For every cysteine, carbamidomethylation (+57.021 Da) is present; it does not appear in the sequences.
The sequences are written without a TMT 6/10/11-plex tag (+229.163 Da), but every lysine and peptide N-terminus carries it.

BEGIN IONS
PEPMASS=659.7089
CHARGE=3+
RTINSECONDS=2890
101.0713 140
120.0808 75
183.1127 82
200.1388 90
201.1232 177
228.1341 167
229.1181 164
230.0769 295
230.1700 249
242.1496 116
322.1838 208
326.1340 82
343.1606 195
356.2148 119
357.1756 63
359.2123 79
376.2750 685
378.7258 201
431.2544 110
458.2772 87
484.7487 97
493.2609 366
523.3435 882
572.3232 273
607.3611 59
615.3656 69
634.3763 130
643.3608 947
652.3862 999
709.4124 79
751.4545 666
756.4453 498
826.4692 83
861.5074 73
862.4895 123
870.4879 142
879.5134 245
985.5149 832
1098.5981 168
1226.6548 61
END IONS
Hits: {"EVNALNDLQVEFK": "99%"}
Molecular formula: C83[13C]8H147N19[15N]2O27
Calculated mass: 1976.0984 Da
Mass error: +3.3 ppm
Backbone bonds with an ion: 12 of 12
Taxon: Oceanidesulfovibrio marinus
Neutral mass: 1976.105 Da
Residues the ladder does not order: none
Peaks accounted for: 652.3862 (y(3)), 643.3608 (b(4)), 523.3435 (y(2)), 985.5149 (b(7)), 376.2750 (y(1)), 751.4545 (y(4)), 756.4453 (b(5)), 230.0769 (internal ND), 572.3232 (b(3)), 230.1700 (whole tag), 879.5134 (y(5)), 343.1606 (internal LND), 201.1232 (internal DL-CO), 1098.5981 (b(8)), 228.1341 (internal LN), 229.1181 (internal DL), 870.4879 (b(6)), 101.0713 (Q immonium), 634.3763 (y(3)-H2O), 862.4895 (y(5)-NH3), 242.1496 (internal LQ), 431.2544 (y(5)-H2O 2+), 200.1388 (internal LN-CO), 458.2772 (b(2)), 359.2123 (b(1)), 120.0808 (F immonium), 861.5074 (y(5)-H2O), 615.3656 (a(4)), 357.1756 (internal DLQ), 1226.6548 (b(9))

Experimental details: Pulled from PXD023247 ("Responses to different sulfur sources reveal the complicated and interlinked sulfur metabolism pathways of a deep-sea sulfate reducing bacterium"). Organism: Oceanidesulfovibrio marinus. Sample details: run type: fraction series; strain: CS1; material: cells. Digestion: trypsin. Spectra were recorded on Q Exactive Plus using HCD fragmentation.